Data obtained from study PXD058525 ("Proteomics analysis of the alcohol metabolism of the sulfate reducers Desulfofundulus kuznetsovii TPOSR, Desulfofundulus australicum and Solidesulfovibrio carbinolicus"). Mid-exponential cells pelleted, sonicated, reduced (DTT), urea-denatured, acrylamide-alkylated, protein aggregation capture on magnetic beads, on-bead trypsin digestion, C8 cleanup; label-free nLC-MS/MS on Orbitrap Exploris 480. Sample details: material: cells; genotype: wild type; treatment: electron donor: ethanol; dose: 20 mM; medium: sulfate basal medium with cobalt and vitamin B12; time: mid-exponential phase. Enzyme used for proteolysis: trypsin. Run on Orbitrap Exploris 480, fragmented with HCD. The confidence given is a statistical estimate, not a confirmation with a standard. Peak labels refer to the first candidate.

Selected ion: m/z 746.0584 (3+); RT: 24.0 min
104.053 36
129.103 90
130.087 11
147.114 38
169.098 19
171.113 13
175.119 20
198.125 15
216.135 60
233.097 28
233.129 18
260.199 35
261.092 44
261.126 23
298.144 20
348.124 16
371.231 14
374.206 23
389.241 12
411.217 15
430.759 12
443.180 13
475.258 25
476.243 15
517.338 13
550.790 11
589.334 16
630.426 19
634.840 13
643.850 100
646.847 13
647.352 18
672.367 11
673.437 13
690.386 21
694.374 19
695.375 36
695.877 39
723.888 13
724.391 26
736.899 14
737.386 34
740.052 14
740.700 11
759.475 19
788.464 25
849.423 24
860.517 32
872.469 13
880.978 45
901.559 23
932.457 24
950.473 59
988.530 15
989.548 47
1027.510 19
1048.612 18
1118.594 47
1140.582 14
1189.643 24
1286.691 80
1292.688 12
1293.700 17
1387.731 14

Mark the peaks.
104.053 [immonium M], 129.103 [y1-H2O], 130.087 [y1-NH3], 147.114 [y1], 169.098 [int. PA], 198.125 [int. SK-H2O], 216.135 [int. SK], 233.097 [a2], 233.129 [int. PY-CO], 260.199 [y2], 261.092 [b2], 261.126 [int. PY], 298.144 [int. PAE], 348.124 [b3], 371.231 [y3-H2O], 389.241 [y3], 430.759 [y7++], 475.258 [int. PYLT], 517.338 [y4], 550.790 [y9-H2O++], 630.426 [y5], 634.840 [y11-H2O++], 643.850 [y11++], 694.374 [y12++], 740.052 [parent-H2O+++], 759.475 [y6], 849.423 [b7], 860.517 [y7], 872.469 [y15-NH3++], 880.978 [y15++], 932.457 [b8-H2O], 950.473 [b8], 988.530 [y17++], 989.548 [y8], 1118.594 [y9], 1189.643 [y10], 1286.691 [y11], 1387.731 [y12]

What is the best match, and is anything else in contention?
* MESKPYLTPAEETELKEIK (confidence 99%)
Probable second peptide in the scan: TPDEFIDELKKR (2+), giving 175.119 [y1], 443.180 [b4], 673.437 [y5], 788.464 [y6], 1292.688 [y10]